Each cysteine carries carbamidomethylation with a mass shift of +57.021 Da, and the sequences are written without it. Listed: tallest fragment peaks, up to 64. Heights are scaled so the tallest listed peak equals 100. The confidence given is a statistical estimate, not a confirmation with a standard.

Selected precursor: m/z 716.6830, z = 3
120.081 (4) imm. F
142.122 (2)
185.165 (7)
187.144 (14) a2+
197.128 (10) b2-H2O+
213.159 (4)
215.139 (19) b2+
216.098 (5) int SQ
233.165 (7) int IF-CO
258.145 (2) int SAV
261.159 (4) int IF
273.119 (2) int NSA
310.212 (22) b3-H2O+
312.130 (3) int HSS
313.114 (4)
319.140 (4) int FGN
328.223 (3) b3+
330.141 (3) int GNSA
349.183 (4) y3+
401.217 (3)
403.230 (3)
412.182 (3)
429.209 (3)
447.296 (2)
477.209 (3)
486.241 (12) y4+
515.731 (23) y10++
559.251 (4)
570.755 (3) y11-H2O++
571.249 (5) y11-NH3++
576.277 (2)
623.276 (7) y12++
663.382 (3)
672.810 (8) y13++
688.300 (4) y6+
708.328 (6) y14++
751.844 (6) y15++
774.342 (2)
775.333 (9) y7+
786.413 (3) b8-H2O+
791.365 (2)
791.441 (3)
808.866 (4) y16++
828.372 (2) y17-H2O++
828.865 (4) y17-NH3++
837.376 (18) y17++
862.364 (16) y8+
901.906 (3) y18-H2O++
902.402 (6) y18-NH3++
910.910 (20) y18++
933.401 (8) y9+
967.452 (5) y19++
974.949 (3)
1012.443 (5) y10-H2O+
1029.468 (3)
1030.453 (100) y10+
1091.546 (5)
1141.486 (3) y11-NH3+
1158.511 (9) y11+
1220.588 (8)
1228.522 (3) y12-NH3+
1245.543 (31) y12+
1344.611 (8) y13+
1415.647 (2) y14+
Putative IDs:
1. LTIFGNSAVSQPASSSN[Deamidated]HSSR - 98%
Calculated mass: 2147.0243 Da | Matched intensity: 86% | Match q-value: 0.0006 | Protein match: E3 ubiquitin-protein ligase NEDD4 (NEDD4, P46934) | Neutral mass: 2147.027 Da | Stretches of unproven order: L1-T2, S16-N17, S19-R21

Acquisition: The sample derives from Homo sapiens. Sample details: strain: U2OS; material: cells; genotype: overexpression of TMEM55B-GFP; extract: GFP immunoprecipitation, gel bands. Proteins were proteolysed with trypsin. The spectra come from Orbitrap Fusion Lumos, and fragmentation was by HCD.